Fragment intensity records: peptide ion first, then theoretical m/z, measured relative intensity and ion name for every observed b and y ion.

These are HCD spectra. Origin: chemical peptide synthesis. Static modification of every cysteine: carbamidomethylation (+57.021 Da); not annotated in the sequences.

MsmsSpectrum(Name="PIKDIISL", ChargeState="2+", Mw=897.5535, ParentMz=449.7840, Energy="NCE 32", ions={132.102: (51, "y1"), 211.144: (13, "b2"), 219.134: (100, "y2"), 227.637: (1, "b4^2"), 284.179: (8, "b5^2"), 332.218: (2, "y3"), 339.239: (9, "b3"), 340.721: (2, "b6^2"), 384.237: (5, "b7^2"), 454.266: (40, "b4"), 567.350: (51, "b5"), 680.434: (24, "b6"), 688.424: (13, "y6"), 767.466: (10, "b7"), 801.508: (5, "y7")})

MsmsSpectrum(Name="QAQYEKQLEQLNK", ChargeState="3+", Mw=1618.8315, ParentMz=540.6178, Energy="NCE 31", ions={147.113: (55, "y1"), 200.103: (54, "b2"), 261.156: (80, "y2"), 328.162: (10, "b3"), 372.716: (6, "y6^2"), 374.240: (43, "y3"), 374.685: (7, "b6^2"), 436.745: (4, "y7^2"), 495.256: (3, "b8^2"), 500.793: (71, "y8^2"), 502.298: (59, "y4"), 559.777: (6, "b9^2"), 565.314: (45, "y9^2"), 620.267: (9, "b5"), 631.341: (100, "y5"), 646.846: (100, "y10^2"), 680.349: (9, "b11^2"), 710.875: (32, "y11^2"), 737.370: (13, "b12^2"), 744.425: (91, "y6"), 746.394: (58, "y12^2"), 748.362: (19, "b6"), 872.484: (38, "y7"), 876.421: (3, "b7"), 1000.579: (12, "y8"), 1129.621: (7, "y9"), 1292.684: (3, "y10")})

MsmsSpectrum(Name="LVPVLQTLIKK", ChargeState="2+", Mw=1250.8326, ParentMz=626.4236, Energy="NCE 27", ions={147.113: (1, "y1"), 213.160: (5, "b2"), 520.347: (100, "y9^2"), 569.882: (2, "y10^2"), 730.482: (1, "y6"), 843.566: (4, "y7"), 1039.687: (12, "y9")})

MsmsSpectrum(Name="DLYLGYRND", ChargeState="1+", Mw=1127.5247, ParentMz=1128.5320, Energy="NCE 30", ions={229.118: (7, "b2"), 392.182: (22, "b3"), 404.189: (4, "y3"), 562.287: (5, "b5"), 567.252: (5, "y4"), 624.274: (8, "y5"), 737.358: (4, "y6"), 881.452: (20, "b7"), 995.495: (24, "b8"), 1013.505: (100, "y8")})

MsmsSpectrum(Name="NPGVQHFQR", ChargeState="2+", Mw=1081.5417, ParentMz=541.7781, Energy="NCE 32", ions={175.119: (10, "y1"), 212.103: (16, "b2"), 269.124: (11, "b3"), 294.156: (3, "y4^2"), 303.178: (8, "y2"), 358.185: (3, "y5^2"), 368.193: (4, "b4"), 407.720: (5, "y6^2"), 436.230: (29, "y7^2"), 450.246: (15, "y3"), 484.757: (100, "y8^2"), 496.251: (2, "b5"), 587.305: (31, "y4"), 633.310: (2, "b6"), 715.363: (45, "y5"), 780.379: (2, "b7"), 814.432: (24, "y6"), 871.453: (30, "y7"), 968.506: (2, "y8")})

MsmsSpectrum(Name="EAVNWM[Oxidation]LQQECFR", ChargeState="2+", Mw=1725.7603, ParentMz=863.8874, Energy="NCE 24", ions={175.119: (22, "y1"), 201.087: (39, "b2"), 300.155: (21, "b3"), 322.187: (26, "y2"), 414.198: (23, "b4"), 482.218: (56, "y3"), 564.252: (6, "y8^2"), 600.278: (19, "b5"), 611.261: (60, "y4"), 657.292: (41, "y9^2"), 714.313: (62, "y10^2"), 739.319: (86, "y5"), 747.313: (18, "b6"), 763.848: (35, "y11^2"), 799.366: (3, "y12^2"), 860.397: (15, "b7"), 867.378: (94, "y6"), 980.462: (100, "y7"), 988.456: (10, "b8"), 1116.514: (8, "b9"), 1127.497: (98, "y8"), 1245.557: (5, "b10"), 1313.577: (49, "y9"), 1405.588: (2, "b11"), 1427.620: (33, "y10"), 1526.688: (2, "y11"), 1552.656: (2, "b12")})

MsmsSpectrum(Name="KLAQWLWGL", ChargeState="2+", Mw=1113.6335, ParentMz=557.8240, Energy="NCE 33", ions={132.102: (63, "y1"), 189.123: (100, "y2"), 242.186: (4, "b2"), 313.223: (9, "b3"), 314.184: (5, "b5^2"), 375.203: (31, "y3"), 441.282: (11, "b4"), 463.766: (2, "b7^2"), 488.287: (3, "y4"), 492.277: (3, "b8^2"), 627.361: (34, "b5"), 674.366: (2, "y5"), 740.445: (81, "b6"), 926.525: (34, "b7"), 983.546: (22, "b8")})